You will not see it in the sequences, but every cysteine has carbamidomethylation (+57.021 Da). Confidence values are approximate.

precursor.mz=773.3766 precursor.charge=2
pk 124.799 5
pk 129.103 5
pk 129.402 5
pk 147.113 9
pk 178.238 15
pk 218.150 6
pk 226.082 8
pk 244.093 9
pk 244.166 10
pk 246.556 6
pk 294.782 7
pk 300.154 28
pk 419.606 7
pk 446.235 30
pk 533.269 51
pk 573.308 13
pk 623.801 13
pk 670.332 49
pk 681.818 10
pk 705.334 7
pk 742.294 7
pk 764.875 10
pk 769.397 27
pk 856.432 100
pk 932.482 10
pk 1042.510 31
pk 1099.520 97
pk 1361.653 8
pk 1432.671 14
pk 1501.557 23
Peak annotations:
- y4, 446.235
- y5, 533.269
- y6, 670.332
- y7, 769.397
- y8, 856.432
- y9, 1042.510
- y10, 1099.520
- y11++, 623.801
- y13, 1432.671
- b3, 300.154
- parent-NH3++, 764.875
Putative peptide: IADFGWSVHSPSSR, probability 99%
PTMs: none; Precursor error: +0.9 ppm; Matched intensity: 73%; Bond coverage: 9 of 13; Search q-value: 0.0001

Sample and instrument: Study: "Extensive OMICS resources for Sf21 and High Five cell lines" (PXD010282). Organisms in this study: Spodoptera frugiperda and Trichoplusia ni. Sample details: strain: High Five; material: cells; extract: tryptic peptides, high pH reversed-phase prefractionated; method: MaxQuant Andromeda peak list, HCD FTMS. Cleavage enzyme: trypsin. Peaks come from MaxQuant's processed lists, in which most multiply charged fragments are given as 1+.